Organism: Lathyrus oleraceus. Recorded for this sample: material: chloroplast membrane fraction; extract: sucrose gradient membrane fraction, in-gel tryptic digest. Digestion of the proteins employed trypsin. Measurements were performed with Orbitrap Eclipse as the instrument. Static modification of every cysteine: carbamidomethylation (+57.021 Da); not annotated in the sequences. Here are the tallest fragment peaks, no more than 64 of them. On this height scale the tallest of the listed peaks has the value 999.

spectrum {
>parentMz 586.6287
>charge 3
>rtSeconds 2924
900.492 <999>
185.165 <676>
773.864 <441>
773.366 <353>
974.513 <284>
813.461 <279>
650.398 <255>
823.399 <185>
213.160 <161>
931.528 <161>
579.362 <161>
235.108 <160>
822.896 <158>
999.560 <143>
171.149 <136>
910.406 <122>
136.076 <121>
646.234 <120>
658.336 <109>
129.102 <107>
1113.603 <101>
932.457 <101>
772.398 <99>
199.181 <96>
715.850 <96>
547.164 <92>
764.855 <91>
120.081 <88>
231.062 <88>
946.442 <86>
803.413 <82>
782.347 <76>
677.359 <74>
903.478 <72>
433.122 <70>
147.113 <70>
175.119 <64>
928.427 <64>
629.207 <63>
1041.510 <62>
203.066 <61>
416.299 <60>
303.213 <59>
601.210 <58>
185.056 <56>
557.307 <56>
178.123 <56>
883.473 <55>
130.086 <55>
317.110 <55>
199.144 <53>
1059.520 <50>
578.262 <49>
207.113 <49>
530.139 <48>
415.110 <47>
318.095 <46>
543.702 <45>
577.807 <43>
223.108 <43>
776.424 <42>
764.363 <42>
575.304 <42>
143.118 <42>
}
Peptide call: IVDDSDNVSYAYLRK
Confidence in the match: very high, 99%
Lower-ranked matches: none
Modified residues: none
Error: +0.6 ppm
Matched intensity: 68%
Bond coverage: 13 of 14
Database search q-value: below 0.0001
From protein: Inactive heme oxygenase 2 (KIW84_060302, A0A9D4W1Y8)
Location: 138-152
Organism: Pisum sativum
Order not fixed by the main ion series: S5-D6
Peaks accounted for:
ion	m/z
y1-H2O	129.102
y1-NH3	130.086
Y immonium	136.076
y1	147.113
internal DS-H2O	185.056
a2	185.165
internal DS	203.066
internal YA-CO	207.113
b2	213.160
internal DD	231.062
internal YA	235.108
y2	303.213
internal SDN	317.110
internal DDS	318.095
y3	416.299
internal DDSD	433.122
y9^2+	557.307
y4	579.362
y5	650.398
y11^2+	658.336
y12^2+	715.850
y13-H2O^2+	764.363
y13-NH3^2+	764.855
y13^2+	773.366
y13^2+ 13C	773.864
y6	813.461
y14^2+	822.896
y14^2+ 13C	823.399
y7-NH3	883.473
y7	900.492
y8	999.560
y9	1113.603